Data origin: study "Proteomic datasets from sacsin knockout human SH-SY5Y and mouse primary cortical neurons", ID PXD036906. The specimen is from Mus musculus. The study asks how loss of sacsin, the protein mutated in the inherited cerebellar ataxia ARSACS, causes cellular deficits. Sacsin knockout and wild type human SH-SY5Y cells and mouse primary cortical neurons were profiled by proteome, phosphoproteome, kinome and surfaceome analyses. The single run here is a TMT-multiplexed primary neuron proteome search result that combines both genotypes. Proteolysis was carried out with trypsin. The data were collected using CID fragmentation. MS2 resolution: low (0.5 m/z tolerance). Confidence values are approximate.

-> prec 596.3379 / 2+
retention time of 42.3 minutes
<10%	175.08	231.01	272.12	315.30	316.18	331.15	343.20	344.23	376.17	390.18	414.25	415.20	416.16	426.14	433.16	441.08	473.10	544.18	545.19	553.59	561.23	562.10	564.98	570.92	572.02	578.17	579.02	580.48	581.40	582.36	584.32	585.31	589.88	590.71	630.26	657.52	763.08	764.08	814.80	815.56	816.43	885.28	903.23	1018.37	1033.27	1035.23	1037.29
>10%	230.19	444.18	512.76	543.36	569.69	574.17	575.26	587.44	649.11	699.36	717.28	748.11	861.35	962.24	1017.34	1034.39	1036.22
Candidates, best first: {"(tmt)-TIVSSWNR": 0.99}
Chemical formula: C50[13C]4H87N14[15N]O15; Matched intensity: 44%; Backbone bonds with an ion: 6 of 7; Residues the ladder does not order: W6-N7
Ions assigned: y1 = 175.08 | y5 = 649.11 | y6 = 748.11 | y7 = 861.35 | b1 = 331.15 | b2 = 444.18 | b3 = 543.36 | b4 = 630.26 | b5 = 717.28 | b7 = 1017.34 | y4-NH3 = 545.19 | b2-H2O = 426.14 | b5-H2O = 699.36 | b6-H2O = 885.28 | parent-H2O(2+) = 587.44 | b7 iso1 = 1018.37